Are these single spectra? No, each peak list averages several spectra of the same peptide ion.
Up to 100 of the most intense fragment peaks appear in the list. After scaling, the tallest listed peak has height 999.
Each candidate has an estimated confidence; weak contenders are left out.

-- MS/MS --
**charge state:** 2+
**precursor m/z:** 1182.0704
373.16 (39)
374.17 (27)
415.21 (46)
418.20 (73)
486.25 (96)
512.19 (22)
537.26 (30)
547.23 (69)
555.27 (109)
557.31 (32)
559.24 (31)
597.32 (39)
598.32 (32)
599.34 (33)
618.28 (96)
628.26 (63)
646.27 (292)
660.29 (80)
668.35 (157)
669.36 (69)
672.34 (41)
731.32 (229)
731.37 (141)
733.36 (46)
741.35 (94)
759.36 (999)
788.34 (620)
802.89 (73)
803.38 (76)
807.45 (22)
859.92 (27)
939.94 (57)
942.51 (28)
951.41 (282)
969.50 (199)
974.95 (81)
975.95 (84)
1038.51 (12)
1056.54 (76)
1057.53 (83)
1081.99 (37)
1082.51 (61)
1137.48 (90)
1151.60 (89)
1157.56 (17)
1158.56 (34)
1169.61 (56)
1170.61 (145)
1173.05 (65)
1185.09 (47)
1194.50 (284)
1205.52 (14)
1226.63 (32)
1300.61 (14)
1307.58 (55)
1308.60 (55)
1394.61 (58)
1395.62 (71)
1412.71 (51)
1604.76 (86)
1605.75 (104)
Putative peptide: LSDVAC[Carbamidomethyl]LPISLGWYGPSEENR, probability 0.99
Modified residues: carbamidomethylation on C6
Chemical formula: C104H159N27O34S
Calculated mass: 2362.1263 Da
Matched intensity: 79%
Stretches of unproven order: L1-S2, D3-V4, P8-I9, P16-S17, E19-R21
Interpreted peaks: int. SDVA at 373.16, b4 at 415.21, y3 at 418.20, b5 at 486.25, y4 at 547.23, a6 at 618.28, b6-H2O at 628.26, b6 at 646.27, y6 at 731.32, a7 at 731.37, b7-H2O at 741.35, b7 at 759.36, y7 at 788.34, y14(2+) at 802.89, y8 at 951.41, b9 at 969.50, y17(2+) at 974.95, b10-H2O at 1038.51, b10 at 1056.54, b10 isotope at 1057.53, y19(2+) at 1081.99, y19(2+) isotope at 1082.51, y9 at 1137.48, b11-H2O at 1151.60, b11 at 1169.61, precursor-H2O(2+) at 1173.05, y10 at 1194.50, b12 at 1226.63, y11 at 1307.58, y11 isotope at 1308.60, y12 at 1394.61, y12 isotope at 1395.62, b13 at 1412.71, y14 at 1604.76, y14 isotope at 1605.75

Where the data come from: Organism of origin: Zea mays. Fragmented using CID.